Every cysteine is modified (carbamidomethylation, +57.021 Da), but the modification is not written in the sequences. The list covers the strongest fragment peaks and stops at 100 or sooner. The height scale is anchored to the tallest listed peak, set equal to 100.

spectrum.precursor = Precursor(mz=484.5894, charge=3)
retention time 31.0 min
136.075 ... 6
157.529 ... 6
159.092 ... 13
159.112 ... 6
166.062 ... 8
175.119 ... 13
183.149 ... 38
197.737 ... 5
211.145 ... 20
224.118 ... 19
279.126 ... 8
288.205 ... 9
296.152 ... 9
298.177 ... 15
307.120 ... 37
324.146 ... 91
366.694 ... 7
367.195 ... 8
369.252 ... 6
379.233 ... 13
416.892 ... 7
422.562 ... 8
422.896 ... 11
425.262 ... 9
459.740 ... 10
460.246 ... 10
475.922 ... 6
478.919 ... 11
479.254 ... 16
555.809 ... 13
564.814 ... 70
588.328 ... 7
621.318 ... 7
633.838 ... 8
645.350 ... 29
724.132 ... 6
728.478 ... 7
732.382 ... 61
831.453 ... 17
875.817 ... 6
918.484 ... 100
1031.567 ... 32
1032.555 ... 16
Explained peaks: 175.119 y1 +R, 288.205 y2 +I, 425.262 y3 +H, 588.328 y4 +Y, 645.350 y5 +G, 732.382 y6 +S, 366.694 y6++, 831.453 y7 +V, 918.484 y8 +S, 459.740 y8++, 1031.567 y9 +L, 564.814 y10++ +P, 422.562 y11+++ +H, 324.146 b2 +WH, 621.318 b5 +PLS, 555.809 y10-H2O++, 296.152 a2, 478.919 precursor-NH3+++, 183.149 internal-PL-CO, 211.145 internal-PL, 298.177 internal-PLS, 136.075 imm Y, 159.092 imm W, 422.896 y11+++ iso1, 460.246 y8++ iso1, 479.254 precursor-NH3+++ iso1
Leading candidate: WHPLSVSGYHIR
Certainty: confident
Not ruled out: -
Mods: none | Calculated monoisotopic mass: 1450.7470 Da | Mass error: -0.4 ppm | Share of listed intensity explained: 79% | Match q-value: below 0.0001 | Protein match: Methylmalonyl-CoA mutase large subunit (mutB, A0A0D8FW88) | Protein's organism: Ferrimicrobium acidiphilum | Measured neutral mass: 1450.746 Da | Residues the ladder does not order: none

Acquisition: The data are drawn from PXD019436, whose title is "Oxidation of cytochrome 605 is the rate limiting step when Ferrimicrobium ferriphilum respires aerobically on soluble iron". organism=Ferrimicrobium acidiphilum DSM 19497. The study asks which respiratory proteins let the acidophilic actinobacterium Ferrimicrobium acidiphilum oxidise extracellular ferrous iron, combining in situ absorbance kinetics on intact cells with genomic and proteomic analysis. For the proteome, a single cell pellet was digested and fractionated offline into 12 fractions, each analysed by LC-MS/MS. Sample details: strain: DSM 19497; material: cells. The digest was prepared with trypsin. Instrument = Orbitrap Fusion; fragmentation = HCD.